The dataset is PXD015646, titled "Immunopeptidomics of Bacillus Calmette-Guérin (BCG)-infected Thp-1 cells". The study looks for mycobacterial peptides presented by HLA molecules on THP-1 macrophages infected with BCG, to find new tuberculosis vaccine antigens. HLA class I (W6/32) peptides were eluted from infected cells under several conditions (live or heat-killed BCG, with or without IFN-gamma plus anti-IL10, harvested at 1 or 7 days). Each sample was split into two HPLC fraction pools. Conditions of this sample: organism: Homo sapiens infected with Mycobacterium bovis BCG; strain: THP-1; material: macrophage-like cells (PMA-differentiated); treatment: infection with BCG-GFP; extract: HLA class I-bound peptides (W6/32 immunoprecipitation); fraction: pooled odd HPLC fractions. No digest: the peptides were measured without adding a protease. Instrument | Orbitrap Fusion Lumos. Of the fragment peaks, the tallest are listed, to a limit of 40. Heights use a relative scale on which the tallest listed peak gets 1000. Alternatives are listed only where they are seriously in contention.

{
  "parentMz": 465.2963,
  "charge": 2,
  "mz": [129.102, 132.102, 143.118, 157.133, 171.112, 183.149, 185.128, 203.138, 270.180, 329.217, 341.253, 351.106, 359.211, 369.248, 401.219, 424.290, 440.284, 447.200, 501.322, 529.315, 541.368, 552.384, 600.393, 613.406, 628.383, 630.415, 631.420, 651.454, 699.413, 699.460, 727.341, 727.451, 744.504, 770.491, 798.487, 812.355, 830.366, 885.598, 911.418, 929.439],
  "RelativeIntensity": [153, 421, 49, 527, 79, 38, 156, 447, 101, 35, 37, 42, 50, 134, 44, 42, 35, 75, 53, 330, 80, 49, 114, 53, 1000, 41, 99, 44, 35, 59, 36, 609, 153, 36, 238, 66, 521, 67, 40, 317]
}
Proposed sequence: KMVGLVVAI
Match probability: 0.99
Mass error: +0.1 ppm | Share of listed intensity explained: 59% | Bonds covered: 5 of 8 | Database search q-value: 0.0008 | Source protein: Pseudouridylate synthase 1 homolog (PUS1, Q9Y606) | Neutral mass: 928.578 Da | Residues whose order the peaks leave open: K1-V3, G4-L5
Annotation:
132.10 y1 +I
203.14 y2 +A
359.21 b3 +KMV
529.32 b5 +GL
628.38 b6 +V
727.45 b7 +V
798.49 b8 +A
185.13 y2-H2O
501.32 a5
699.46 a7
770.49 a8
143.12 internal GL-CO
171.11 internal GL
270.18 internal VGL
369.25 internal VGLV
401.22 internal MVGL